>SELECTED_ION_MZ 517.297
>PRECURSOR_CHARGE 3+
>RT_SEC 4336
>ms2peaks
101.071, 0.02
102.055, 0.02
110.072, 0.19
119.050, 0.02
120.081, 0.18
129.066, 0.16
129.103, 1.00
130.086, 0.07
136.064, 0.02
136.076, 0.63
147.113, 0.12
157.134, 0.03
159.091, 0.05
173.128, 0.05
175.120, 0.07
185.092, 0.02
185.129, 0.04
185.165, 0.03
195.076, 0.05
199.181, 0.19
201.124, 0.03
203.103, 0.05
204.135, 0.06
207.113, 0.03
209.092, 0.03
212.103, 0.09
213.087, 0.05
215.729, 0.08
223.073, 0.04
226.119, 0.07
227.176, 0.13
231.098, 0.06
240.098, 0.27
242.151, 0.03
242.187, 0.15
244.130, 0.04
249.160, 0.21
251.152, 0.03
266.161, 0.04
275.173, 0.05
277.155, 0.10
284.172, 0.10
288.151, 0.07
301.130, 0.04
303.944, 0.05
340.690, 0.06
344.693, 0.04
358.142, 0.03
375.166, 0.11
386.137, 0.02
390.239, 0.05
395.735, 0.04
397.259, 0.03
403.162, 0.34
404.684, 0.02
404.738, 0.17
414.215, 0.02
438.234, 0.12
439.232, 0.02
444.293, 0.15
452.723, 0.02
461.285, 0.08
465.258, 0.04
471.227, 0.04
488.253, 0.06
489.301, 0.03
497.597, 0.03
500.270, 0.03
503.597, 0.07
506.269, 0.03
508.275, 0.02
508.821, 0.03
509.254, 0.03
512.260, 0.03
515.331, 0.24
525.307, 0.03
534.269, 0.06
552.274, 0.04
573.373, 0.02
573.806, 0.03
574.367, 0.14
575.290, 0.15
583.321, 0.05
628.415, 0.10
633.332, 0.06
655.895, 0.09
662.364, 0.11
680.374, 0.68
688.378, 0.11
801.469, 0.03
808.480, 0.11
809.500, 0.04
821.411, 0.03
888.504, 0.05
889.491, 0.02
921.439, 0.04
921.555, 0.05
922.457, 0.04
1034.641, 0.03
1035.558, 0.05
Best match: [-17.0265]-QQYIILKPGEIHK [near certain]
Modifications: cyclisation to pyroglutamate on the N-terminus
Elemental formula: C73H116N18O19
Explained intensity: 62%
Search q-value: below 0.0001
Protein: Mucin-2 (Muc2, Q80Z19)
Protein positions: 4398-4410
Taxon: Mus musculus
Precursor neutral mass: 1548.869 Da
Residues whose order the peaks leave open: Q1-Q2, G9-E10
Fragment assignments: imm Q = 101.071, imm E = 102.055, imm H = 110.072, y1-H2O = 129.103, y1-NH3 = 130.086, imm Y = 136.076, y1 = 147.113, II-CO internal = 199.181, a2 = 212.103, b2-NH3 = 223.073, II internal = 227.176, b2 = 240.098, LK internal = 242.187, YI-CO internal = 249.160, IH internal = 251.152, y2-H2O = 266.161, YI internal = 277.155, y2 = 284.172, y6++ = 340.690, a3 = 375.166, b3-NH3 = 386.137, YII internal = 390.239, y7-H2O++ = 395.735, y3 = 397.259, b3 = 403.162, y7++ = 404.738, y8++ = 461.285, y9-H2O++ = 508.821, PGEIH internal = 534.269, y10++ = 574.367, y5 = 583.321, y11++ = 655.895, y6-H2O = 662.364, y6 = 680.374, y8 = 921.555, y9 = 1034.641

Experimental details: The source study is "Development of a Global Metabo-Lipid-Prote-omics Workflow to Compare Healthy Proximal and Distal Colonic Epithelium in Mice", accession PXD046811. The sample analysed here came from Mus musculus. Enzyme used for proteolysis: trypsin. The measurements used Q Exactive HF-X as the mass spectrometer and HCD for fragmentation.